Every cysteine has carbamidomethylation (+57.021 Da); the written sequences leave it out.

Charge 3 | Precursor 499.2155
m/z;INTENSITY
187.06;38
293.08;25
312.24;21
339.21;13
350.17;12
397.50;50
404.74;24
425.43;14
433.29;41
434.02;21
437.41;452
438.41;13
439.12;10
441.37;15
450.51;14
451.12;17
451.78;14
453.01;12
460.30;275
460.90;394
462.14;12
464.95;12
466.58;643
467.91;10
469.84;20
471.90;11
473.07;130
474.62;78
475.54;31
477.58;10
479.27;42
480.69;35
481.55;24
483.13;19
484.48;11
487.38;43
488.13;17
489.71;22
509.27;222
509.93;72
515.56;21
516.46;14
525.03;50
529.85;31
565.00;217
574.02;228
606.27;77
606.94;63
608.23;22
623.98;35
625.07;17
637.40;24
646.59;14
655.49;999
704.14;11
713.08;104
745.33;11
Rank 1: ADYEGS[Phospho]PVREHR (0.99)
Mods: phosphorylation on S6; Formula: C59H91N20O24P; Error: -0.4 ppm; Explained intensity: 70%; Cleavages seen: 7 of 11; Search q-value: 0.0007
Peak annotations: b_2 (187.06), y_2 (312.24), y_6++ (397.50), y_10+++ (437.41), y_8-H3PO4++ (460.30), precursor-H3PO4+++ (466.58), y_7++ (480.69), y_8++ (509.27), y_9-H3PO4++ (525.03), y_9-H2O++ (565.00), y_9++ (574.02), y_10-H3PO4++ (606.27), y_10++ (655.49), y_11++ (713.08)

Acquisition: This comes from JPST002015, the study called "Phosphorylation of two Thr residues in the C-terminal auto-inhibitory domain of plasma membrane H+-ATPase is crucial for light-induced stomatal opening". Sample organism: Arabidopsis thaliana. The study asks how blue light activates the plasma membrane H+-ATPase in Arabidopsis guard cells. Guard cell protoplasts pre-illuminated with red light were given a blue light pulse and sampled before and at timepoints after the pulse for phosphoproteome analysis. Site-directed mutants of AHA1 phosphosites were used to test function. Recorded for this sample: material: guard cell protoplasts; extract: phosphopeptides (HAMMOC enrichment). Peptides were generated by digestion with trypsin. Spectra were acquired on LTQ Orbitrap. The fragment scans are low resolution (about ±0.5 m/z).